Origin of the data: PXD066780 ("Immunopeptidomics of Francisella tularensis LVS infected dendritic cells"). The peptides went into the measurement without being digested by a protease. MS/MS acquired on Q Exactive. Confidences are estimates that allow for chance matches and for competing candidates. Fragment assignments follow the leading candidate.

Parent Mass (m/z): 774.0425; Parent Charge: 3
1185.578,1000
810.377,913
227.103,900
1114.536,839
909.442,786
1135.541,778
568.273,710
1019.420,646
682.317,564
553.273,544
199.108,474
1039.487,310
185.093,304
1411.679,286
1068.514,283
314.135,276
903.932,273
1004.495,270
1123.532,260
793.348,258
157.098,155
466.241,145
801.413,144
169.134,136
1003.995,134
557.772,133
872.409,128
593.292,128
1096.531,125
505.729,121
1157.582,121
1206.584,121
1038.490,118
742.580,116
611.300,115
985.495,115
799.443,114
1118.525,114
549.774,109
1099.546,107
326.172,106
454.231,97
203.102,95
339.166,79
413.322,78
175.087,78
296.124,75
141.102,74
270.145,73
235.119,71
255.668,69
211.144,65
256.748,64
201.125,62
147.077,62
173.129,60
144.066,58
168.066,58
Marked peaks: 147.08 [y1] | 466.24 [y3] | 553.27 [y4] | 682.32 [y5] | 810.38 [y6] | 909.44 [y7] | 1038.49 [y8] | 1135.54 [y9] | 568.27 [y9²⁺] | 1206.58 [y10] | 903.93 [y15²⁺] | 1004.00 [y17²⁺] | 1068.51 [y18²⁺] | 185.09 [b2] | 314.14 [b3] | 872.41 [b8] | 985.50 [b9] | 1114.54 [b10] | 557.77 [b10²⁺] | 1185.58 [b11] | 593.29 [b11²⁺] | 1411.68 [b13] | 793.35 [y6-NH3] | 296.12 [b3-H2O] | 1096.53 [b10-H2O] | 157.10 [a2] | 1157.58 [a11] | 173.13 [internal SL-CO] | 199.11 [internal PE-CO] | 201.13 [internal SL] | 227.10 [internal PE] | 326.17 [internal PEV] | 454.23 [internal PEVQ] | 1004.50 [y17²⁺+i]
Plausible peptides:
1) SPESLSRDLEAPEVQESYRQ | confident, 99%
Elemental formula: C97H154N28O38; Calculated monoisotopic mass: 2319.0979 Da; Mass error: +3.4 ppm; Matched intensity: 78%; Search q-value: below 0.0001; Protein: Large proline-rich protein BAG6 (Bag6, Q9Z1R2); Residues: 1103-1122; Species: Mus musculus